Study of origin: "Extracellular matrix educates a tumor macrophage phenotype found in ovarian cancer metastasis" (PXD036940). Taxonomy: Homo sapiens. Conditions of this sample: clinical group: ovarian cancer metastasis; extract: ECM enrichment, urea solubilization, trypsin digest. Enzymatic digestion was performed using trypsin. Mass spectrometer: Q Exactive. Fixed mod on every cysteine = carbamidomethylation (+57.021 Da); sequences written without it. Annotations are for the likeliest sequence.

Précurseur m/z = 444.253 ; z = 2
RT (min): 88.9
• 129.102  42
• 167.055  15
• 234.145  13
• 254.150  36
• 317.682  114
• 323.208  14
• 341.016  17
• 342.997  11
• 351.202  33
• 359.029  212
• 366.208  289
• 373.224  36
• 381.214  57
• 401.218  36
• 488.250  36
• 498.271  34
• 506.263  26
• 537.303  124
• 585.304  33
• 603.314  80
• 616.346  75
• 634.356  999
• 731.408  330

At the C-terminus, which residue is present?
K = lysine.

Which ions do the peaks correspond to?
234.15: y2 +SK, 381.21: y3 +F, 537.30: y5 +GV, 634.36: y6 +P, 317.68: y6^2, 731.41: y7 +P, 366.21: y7^2, 254.15: b2 +[Carbamyl]-IP, 351.20: b3 +P, 616.35: y6-H2O, 129.10: a1, 323.21: a3, 401.22: int(PGVF), 488.25: int(PGVFS), 498.27: int(PPGVF), 585.30: int(PPGVFS)

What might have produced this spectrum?
1. [Carbamyl]-IPPGVFSK 85%
2. something else 15%

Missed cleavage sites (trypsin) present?
Zero.

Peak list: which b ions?
b2 and b3.

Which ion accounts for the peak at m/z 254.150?
The peak at m/z 254.150 belongs to b2, i.e. the first 2 residues (IP), charge 1+.

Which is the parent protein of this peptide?
Prolargin (PRELP, P51888), residues 186 to 193.